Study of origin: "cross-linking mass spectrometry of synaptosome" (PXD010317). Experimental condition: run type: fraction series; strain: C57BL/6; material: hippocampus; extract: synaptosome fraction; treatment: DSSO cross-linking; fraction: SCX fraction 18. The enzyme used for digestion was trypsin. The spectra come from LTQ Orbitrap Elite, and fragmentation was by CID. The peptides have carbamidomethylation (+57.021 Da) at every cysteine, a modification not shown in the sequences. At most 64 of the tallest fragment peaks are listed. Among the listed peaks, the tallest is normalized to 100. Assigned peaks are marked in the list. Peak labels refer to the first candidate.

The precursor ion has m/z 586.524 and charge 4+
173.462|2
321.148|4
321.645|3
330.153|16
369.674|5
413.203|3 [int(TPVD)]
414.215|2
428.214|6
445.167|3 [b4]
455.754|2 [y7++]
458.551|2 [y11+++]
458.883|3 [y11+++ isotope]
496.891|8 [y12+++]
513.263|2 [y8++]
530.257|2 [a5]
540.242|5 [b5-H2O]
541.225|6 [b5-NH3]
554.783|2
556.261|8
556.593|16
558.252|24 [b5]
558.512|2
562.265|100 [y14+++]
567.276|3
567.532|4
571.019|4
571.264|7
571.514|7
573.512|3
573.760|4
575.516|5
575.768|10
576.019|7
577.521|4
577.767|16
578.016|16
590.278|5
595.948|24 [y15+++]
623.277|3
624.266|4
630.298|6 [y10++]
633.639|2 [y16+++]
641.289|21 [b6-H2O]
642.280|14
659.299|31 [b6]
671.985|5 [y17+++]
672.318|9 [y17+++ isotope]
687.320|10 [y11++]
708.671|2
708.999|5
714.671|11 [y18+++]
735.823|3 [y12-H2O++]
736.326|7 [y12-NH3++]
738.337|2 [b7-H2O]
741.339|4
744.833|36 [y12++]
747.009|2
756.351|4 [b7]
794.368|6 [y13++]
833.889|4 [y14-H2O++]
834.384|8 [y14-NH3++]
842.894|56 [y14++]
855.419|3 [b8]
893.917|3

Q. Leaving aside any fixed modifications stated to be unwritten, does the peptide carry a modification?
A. Yes, as follows: oxidation on M12.

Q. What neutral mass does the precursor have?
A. The neutral mass is 2342.067 Da, from (m/z − 1.00728) × 4.

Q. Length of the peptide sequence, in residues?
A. It has 20 residues.

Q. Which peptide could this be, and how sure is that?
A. NSQDITPVDNSM(ox)DSNIHQRR - near certain